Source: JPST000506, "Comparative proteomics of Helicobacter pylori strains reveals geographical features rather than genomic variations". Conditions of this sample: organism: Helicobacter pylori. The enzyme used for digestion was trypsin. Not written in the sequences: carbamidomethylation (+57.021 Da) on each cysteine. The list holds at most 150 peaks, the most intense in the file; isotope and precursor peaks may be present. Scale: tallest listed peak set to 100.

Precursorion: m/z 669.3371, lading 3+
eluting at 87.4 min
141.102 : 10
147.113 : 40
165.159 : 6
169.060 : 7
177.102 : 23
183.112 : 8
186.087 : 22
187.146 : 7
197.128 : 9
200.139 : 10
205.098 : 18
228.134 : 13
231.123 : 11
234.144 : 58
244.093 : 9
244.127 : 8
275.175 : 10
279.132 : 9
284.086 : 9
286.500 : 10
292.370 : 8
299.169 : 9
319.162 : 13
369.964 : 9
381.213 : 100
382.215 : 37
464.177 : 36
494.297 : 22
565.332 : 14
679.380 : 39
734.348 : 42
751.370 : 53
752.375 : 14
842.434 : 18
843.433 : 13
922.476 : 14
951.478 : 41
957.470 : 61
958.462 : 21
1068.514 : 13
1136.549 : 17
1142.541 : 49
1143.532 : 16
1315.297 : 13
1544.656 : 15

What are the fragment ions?
147.113 y1 +K
234.144 y2 +S
381.213 y3 +F
494.297 y4 +I
565.332 y5 +A
679.380 y6 +N
842.434 y7 +Y
957.470 y8 +D
1142.541 y10 +GQ
319.162 b5^2
751.370 b6 +N
1068.514 y9-NH3
734.348 b6-NH3
186.087 internal GQ
200.139 internal LN-CO
228.134 internal LN
244.093 internal QD
299.169 internal LGQ
464.177 internal GQDY
382.215 y3 M+1
752.375 b6 M+1
843.433 y7 M+1

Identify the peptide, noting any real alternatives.
KHEELNLGQDYNAIFSK
Match confidence: secure, 99%

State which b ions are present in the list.
b5 and b6.

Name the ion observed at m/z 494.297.
Identity of m/z 494.297: y4 - the last 4 residues (IFSK), charge 1+.

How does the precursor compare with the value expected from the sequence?
Theory gives m/z 669.3374; the error is then -0.5 ppm.

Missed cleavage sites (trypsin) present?
1, after K1.